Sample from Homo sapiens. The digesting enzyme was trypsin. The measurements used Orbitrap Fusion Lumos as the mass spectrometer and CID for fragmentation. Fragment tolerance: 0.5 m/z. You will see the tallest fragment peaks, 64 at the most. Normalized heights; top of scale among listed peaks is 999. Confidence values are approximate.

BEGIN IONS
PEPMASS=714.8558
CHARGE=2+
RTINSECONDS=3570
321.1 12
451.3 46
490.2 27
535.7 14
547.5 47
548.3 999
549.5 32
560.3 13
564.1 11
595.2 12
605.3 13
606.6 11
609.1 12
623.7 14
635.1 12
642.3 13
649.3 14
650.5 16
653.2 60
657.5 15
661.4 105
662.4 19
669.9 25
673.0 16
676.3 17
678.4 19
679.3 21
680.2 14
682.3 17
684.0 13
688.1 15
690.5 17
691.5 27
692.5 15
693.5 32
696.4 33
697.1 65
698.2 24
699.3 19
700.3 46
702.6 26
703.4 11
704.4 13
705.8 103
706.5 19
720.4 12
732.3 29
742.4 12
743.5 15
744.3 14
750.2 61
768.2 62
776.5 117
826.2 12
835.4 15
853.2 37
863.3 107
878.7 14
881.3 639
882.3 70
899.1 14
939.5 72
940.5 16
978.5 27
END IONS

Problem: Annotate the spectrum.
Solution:
* 451.3 = y1 +K[TMTpro]
* 548.3 = y2 +P
* 661.4 = y3 +L
* 776.5 = y4 +D
* 939.5 = y5 +Y
* 490.2 = b5
* 653.2 = b6 +Y
* 768.2 = b7 +D
* 881.3 = b8 +L
* 978.5 = b9 +P
* 750.2 = b7-H2O
* 863.3 = b8-H2O
* 705.8 = prec-H2O++
* 549.5 = y2 13C
* 662.4 = y3 13C
* 882.3 = b8 13C
* 940.5 = y5 13C

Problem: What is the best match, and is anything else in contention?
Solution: GDADMYDLPK[TMTpro] (confidence 0.99)

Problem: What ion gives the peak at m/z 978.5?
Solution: That peak, m/z 978.5, is b9: the first 9 residues (GDADMYDLP), charge 1+.

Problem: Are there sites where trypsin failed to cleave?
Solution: No missed sites.

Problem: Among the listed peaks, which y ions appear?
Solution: y1, y2, y3, y4 and y5.

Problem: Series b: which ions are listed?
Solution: b5, b6, b7, b8 and b9.